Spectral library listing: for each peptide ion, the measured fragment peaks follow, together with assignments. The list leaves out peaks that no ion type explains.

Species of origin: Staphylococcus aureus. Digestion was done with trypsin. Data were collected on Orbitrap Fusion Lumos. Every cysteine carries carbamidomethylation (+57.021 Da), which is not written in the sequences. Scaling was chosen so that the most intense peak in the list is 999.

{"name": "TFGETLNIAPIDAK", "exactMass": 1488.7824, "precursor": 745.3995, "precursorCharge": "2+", "peak_mz": [1241.670, 1055.612, 954.559, 859.412, 841.480, 727.433, 614.352, 543.314, 525.308, 397.209, 341.218, 333.176, 326.172, 306.145, 288.121, 249.123, 228.135, 221.128, 218.149, 187.070, 120.081], "I": [373, 197, 190, 60, 262, 158, 431, 999, 65, 152, 48, 107, 124, 134, 59, 173, 35, 718, 105, 44, 50], "ann": ["y12", "y10", "y9", "b8-17", "y8", "y7", "y6", "y5", "y5-18", "APID internal", "LNI internal", "y3", "PID internal", "b3", "GET internal", "b2", "LN internal", "a2", "y2", "GE internal", "imm. F"]}
Confidence: 0.99

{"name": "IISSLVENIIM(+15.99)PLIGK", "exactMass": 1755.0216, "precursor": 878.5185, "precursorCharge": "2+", "peak_mz": [1529.856, 1465.861, 1355.798, 1242.712, 1178.713, 1143.643, 1125.634, 1079.646, 1014.601, 969.560, 950.605, 900.561, 856.479, 836.560, 787.476, 723.477, 674.393, 610.393, 527.356, 514.325, 496.315, 488.256, 486.330, 470.262, 456.245, 401.240, 387.225, 383.230, 357.178, 324.229, 317.219, 314.208, 296.197, 288.156, 270.145, 261.127, 227.176, 211.144, 204.134, 201.124, 199.180, 129.102], "I": [184, 235, 49, 374, 343, 444, 46, 357, 236, 122, 117, 115, 132, 84, 328, 145, 324, 195, 999, 61, 102, 44, 90, 48, 56, 156, 168, 332, 55, 67, 204, 89, 75, 166, 258, 47, 315, 101, 325, 79, 466, 52], "ann": ["y14", "y14-64", "y12", "y11", "y11-64", "y10", "y10-18", "y10-64", "y9", "b9", "y9-64", "y8", "b8", "y8-64", "y7", "y7-64", "y6", "y6-64", "y5", "b5", "b5-18", "NIIM(+15.99) internal", "a5", "ENII internal", "LVEN internal", "b4", "SSLV internal", "b4-18", "ENI internal", "PLI internal", "y3", "b3", "b3-18", "ISS internal", "ISS-18 internal", "IM(+15.99) internal", "b2", "PL internal", "y2", "IS internal", "a2", "y1-18"]}
Confidence: 0.99